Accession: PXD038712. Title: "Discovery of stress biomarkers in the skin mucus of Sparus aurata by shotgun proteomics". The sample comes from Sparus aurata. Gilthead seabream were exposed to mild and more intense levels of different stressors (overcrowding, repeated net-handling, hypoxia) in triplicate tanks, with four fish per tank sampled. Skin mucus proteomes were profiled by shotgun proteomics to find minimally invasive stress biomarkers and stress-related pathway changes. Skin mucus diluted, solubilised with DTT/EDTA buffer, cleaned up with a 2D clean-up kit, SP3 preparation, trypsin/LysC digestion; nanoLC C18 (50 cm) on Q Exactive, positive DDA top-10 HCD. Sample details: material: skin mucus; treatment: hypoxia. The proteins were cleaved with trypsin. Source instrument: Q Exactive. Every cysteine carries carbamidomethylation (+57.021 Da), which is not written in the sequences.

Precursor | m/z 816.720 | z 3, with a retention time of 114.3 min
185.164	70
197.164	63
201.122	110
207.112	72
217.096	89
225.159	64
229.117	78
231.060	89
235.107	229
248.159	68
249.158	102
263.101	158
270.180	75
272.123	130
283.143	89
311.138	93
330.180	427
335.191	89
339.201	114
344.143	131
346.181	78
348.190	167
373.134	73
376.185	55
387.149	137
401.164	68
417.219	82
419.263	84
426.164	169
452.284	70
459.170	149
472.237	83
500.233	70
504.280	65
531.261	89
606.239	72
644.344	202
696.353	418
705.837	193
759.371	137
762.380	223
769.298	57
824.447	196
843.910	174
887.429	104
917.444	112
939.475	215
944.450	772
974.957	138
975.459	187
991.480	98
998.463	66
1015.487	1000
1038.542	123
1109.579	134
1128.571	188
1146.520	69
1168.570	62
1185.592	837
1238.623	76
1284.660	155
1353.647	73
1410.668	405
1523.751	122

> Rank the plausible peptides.
1) GVDDLDFYIGDEAVDKPTYSTK 0.99

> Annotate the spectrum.
y6 = 696.353 | y13 = 1410.668 | y14++ = 762.380 | y8 = 939.475 | y7 = 824.447 | y13++ = 705.837 | y17++ 13C = 975.459 | y15++ = 843.910 | int DFY = 426.164 | int DDLD = 459.170 | y17++ = 974.957 | b4 = 387.149 | y10 = 1109.579 | int DDL = 344.143 | b3 = 272.123 | y9 = 1038.542 | y14 = 1523.751 | y16++ = 917.444 | y3 = 335.191 | a5 = 472.237 | y11 = 1238.623 | int GDEA = 373.134 | y12 = 1353.647 | b5 = 500.233 | y20++ = 1146.520 | y2 = 248.159 | int LDF = 376.185

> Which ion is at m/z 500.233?
At m/z 500.233 the ion is b5, which denotes the first 5 residues (GVDDL), charge 1+.